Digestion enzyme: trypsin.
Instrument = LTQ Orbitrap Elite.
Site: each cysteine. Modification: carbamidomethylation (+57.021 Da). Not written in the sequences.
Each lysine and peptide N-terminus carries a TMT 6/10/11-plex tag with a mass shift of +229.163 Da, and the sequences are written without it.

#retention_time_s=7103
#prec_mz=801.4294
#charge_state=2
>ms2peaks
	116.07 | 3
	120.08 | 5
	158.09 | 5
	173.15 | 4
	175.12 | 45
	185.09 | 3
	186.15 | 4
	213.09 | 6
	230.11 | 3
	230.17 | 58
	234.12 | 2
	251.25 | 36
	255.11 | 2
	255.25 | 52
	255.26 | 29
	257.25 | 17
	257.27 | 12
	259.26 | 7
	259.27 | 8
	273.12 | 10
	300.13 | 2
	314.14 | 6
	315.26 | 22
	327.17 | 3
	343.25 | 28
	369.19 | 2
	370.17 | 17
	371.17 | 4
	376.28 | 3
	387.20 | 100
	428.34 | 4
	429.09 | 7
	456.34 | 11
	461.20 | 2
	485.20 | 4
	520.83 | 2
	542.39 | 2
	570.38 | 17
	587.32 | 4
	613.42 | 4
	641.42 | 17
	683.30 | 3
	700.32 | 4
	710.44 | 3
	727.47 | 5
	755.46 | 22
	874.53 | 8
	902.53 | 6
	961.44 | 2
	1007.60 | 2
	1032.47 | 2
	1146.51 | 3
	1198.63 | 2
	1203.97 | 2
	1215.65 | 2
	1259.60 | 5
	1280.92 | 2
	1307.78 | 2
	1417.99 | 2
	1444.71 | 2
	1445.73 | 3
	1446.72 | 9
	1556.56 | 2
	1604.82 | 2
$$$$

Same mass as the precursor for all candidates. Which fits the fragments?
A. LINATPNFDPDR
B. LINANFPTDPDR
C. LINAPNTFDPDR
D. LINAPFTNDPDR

B (LINANFPTDPDR).

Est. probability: 99%
Matched peaks:
y3: 387.20
cleaved tag: 230.17
y1: 175.12
b1: 343.25
b5: 755.46
a1: 315.26
b4: 641.42
b3: 570.38
y3-NH3: 370.17
b2: 456.34
y2-NH3: 273.12
a6: 874.53
int(PTD): 314.14
b6: 902.53
int(DP): 213.09
a5: 727.47
immonium F: 120.08
y1-NH3: 158.09
y11: 1259.60
a4: 613.42
y6: 700.32
y4-NH3: 485.20
a2: 428.34
y6-NH3: 683.30
int(DP-CO): 185.09
y10: 1146.51
b9: 1215.65
int(FPTD): 461.20
y9: 1032.47
int(NAN): 300.13
y8: 961.44
y3-H2O: 369.19
b9-NH3: 1198.63
a3: 542.39